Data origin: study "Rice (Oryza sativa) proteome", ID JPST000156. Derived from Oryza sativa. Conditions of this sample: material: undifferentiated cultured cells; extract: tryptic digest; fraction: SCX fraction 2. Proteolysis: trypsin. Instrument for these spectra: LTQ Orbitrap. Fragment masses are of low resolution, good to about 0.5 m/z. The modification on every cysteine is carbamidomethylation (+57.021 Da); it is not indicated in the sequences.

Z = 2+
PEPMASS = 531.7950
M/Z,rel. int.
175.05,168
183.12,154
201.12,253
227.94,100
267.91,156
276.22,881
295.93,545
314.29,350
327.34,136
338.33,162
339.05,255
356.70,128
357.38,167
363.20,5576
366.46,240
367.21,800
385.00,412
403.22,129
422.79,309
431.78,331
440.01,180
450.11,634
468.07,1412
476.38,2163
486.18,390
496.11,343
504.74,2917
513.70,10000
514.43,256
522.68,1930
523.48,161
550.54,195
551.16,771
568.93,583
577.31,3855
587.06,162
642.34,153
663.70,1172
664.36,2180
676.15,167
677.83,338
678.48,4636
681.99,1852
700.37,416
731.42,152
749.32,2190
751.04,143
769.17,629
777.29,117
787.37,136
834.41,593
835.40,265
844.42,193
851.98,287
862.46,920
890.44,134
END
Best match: EALATTISTR (very strong, 99%)
Mods: none
Chemical formula: C44H79N13O17
Calculated monoisotopic mass: 1061.5717 Da
Error: +3.5 ppm
Cleavages seen: 7 of 9
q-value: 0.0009
Protein: Os01g0276500 protein (Os01g0276500, A0A8J8XTG4)
Protein positions: 112-121
Taxon: Oryza sativa
Neutral mass: 1061.575 Da
Assignments:
ion	m/z
y2	276.22
y3	363.20
y4	476.38
y5	577.31
y6	678.48
y7	749.32
y8	862.46
y8²⁺	431.78
b2	201.12
b3	314.29
b4	385.00
b5	486.18
b7	700.37
b4-H2O	367.21
b5-H2O	468.07
p-H2O²⁺	522.68